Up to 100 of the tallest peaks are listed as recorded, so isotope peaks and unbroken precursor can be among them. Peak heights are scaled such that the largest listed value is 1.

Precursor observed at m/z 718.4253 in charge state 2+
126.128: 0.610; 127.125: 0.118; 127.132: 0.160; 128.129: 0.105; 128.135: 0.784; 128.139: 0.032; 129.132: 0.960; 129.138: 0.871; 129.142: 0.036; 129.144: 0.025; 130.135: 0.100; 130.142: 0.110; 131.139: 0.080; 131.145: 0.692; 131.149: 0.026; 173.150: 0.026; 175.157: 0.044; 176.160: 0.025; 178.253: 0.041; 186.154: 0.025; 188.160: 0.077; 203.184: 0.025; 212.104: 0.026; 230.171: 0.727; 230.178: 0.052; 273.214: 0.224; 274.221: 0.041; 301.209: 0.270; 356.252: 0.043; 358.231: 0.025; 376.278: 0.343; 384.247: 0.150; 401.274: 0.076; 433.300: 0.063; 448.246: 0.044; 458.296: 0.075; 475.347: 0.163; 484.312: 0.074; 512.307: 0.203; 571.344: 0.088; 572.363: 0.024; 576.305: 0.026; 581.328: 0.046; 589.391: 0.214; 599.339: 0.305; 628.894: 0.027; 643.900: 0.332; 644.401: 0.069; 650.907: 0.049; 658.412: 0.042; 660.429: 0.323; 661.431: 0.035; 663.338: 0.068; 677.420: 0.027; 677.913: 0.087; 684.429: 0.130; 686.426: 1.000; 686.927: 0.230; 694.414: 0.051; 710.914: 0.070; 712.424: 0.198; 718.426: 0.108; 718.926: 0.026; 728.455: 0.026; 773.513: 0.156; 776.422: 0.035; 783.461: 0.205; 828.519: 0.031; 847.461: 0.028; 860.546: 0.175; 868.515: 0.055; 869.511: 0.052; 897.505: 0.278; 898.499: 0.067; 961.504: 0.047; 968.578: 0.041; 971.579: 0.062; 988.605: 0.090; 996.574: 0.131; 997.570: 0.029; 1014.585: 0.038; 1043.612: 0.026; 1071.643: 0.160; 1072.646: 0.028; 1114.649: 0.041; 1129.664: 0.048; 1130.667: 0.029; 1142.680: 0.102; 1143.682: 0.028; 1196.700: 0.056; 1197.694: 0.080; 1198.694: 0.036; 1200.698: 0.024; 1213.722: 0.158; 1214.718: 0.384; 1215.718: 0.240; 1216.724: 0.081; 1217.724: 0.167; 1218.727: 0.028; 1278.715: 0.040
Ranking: {"[TMT6plex]-AM[Oxidation]QSIANVK[TMT6plex]": "99%"}
Precursor error: +6.3 ppm
Matched intensity: 75%
Bonds covered: 8 of 8
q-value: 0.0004
Protein: Probable glycine betaine transporter (DSY3154, Q24SP9)
Protein's organism: Desulfitobacterium hafniense
Ions assigned: 126.128 (reporter); 127.125 (reporter); 127.132 (reporter); 128.129 (reporter); 128.135 (reporter); 128.139 (reporter); 129.132 (reporter); 129.138 (reporter); 129.142 (reporter); 129.144 (reporter); 130.135 (reporter); 130.142 (reporter); 131.139 (reporter); 131.145 (reporter); 131.149 (reporter); 230.171 (cleaved tag); 273.214 (a1); 301.209 (b1); 376.278 (y1); 384.247 (b2-CH4SO); 448.246 (b2); 475.347 (y2); 512.307 (b3-CH4SO); 572.363 (y3-NH3); 576.305 (b3); 589.391 (y3); 599.339 (b4-CH4SO); 660.429 (y4); 661.431 (y4 isotope); 663.338 (b4); 686.426 (precursor-CH4SO 2+); 686.927 (precursor-CH4SO 2+ isotope); 712.424 (b5-CH4SO); 718.426 (precursor 2+); 718.926 (precursor 2+ isotope); 773.513 (y5); 776.422 (b5); 783.461 (b6-CH4SO); 847.461 (b6); 860.546 (y6); 897.505 (b7-CH4SO); 961.504 (b7); 971.579 (y7-NH3); 988.605 (y7); 996.574 (b8-CH4SO); 997.570 (b8-CH4SO isotope); 1071.643 (y8-CH4SO); 1072.646 (y8-CH4SO isotope)

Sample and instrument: Organism(s): Desulfitobacterium hafniense DCB-2. Recorded for this sample: strain: DCB-2; material: cells; extract: OFF-Gel peptide fraction; fraction: 12. Protein cleavage by trypsin. The mass spectrometer used was Orbitrap Fusion Lumos, with HCD as the fragmentation method.